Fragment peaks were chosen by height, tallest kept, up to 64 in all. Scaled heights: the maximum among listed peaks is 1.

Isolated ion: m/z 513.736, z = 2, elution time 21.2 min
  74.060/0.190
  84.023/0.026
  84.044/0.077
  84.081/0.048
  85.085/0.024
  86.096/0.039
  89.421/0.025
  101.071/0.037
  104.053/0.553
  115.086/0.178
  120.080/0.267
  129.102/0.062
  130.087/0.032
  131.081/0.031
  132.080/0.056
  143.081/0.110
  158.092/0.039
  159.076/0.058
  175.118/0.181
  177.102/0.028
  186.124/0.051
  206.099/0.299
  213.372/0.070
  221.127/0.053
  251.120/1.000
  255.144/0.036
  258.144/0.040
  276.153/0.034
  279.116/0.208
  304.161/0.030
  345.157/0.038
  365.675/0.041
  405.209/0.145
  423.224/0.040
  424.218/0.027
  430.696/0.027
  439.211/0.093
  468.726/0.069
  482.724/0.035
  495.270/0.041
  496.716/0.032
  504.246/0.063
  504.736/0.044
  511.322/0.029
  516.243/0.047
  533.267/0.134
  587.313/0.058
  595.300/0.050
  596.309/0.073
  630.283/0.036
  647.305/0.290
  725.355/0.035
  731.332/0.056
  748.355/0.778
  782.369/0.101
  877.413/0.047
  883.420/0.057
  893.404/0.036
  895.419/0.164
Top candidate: MFTNQTER, secure
Modifications: none
Elemental formula: C42H67N13O15S
Calculated mass: 1025.4600 Da
Backbone bonds with an ion: 7 of 7
Source protein: DNA-directed RNA polymerase subunit beta (rpoB, A0A223V7B6)
Order not shown by the fragments: none
Fragment annotation:
  74.060/0.190 = imm T
  84.023/0.026 = ?
  84.044/0.077 = imm E-H2O
  84.081/0.048 = ?
  85.085/0.024 = ?
  86.096/0.039 = ?
  89.421/0.025 = ?
  101.071/0.037 = imm Q
  104.053/0.553 = imm M
  115.086/0.178 = ?
  120.080/0.267 = imm F
  129.102/0.062 = ?
  130.087/0.032 = ?
  131.081/0.031 = ?
  132.080/0.056 = ?
  143.081/0.110 = ?
  158.092/0.039 = y1-NH3
  159.076/0.058 = ?
  175.118/0.181 = y1
  177.102/0.028 = ?
  186.124/0.051 = ?
  206.099/0.299 = ?
  213.372/0.070 = ?
  221.127/0.053 = ?
  251.120/1.000 = a2
  255.144/0.036 = ?
  258.144/0.040 = ?
  276.153/0.034 = ?
  279.116/0.208 = b2
  304.161/0.030 = y2
  345.157/0.038 = ?
  365.675/0.041 = y6-H2O^2+
  405.209/0.145 = y3
  423.224/0.040 = ?
  424.218/0.027 = ?
  430.696/0.027 = ?
  439.211/0.093 = y7-H2O^2+
  468.726/0.069 = ?
  482.724/0.035 = ?
  495.270/0.041 = ?
  496.716/0.032 = ?
  504.246/0.063 = ?
  504.736/0.044 = prec-H2O^2+
  511.322/0.029 = ?
  516.243/0.047 = y4-NH3
  533.267/0.134 = y4
  587.313/0.058 = ?
  595.300/0.050 = ?
  596.309/0.073 = ?
  630.283/0.036 = y5-NH3
  647.305/0.290 = y5
  725.355/0.035 = ?
  731.332/0.056 = y6-NH3
  748.355/0.778 = y6
  782.369/0.101 = ?
  877.413/0.047 = y7-H2O
  883.420/0.057 = ?
  893.404/0.036 = ?
  895.419/0.164 = y7

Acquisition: The sample originates from Maribacter sp. MAR_2009_72. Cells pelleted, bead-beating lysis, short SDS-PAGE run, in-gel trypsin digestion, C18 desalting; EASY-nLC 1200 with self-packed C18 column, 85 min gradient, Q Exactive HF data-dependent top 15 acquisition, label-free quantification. Sample details: strain: MAR_2009_72 (DSM 29384); material: cells; medium: HaHa_100V with 0.3 g/L casamino acids; treatment: galactose; dose: 2 g/L; time: harvest at OD600 0.25. Enzyme: trypsin. Mass spectrometer: Q Exactive HF. Fragmentation method: HCD.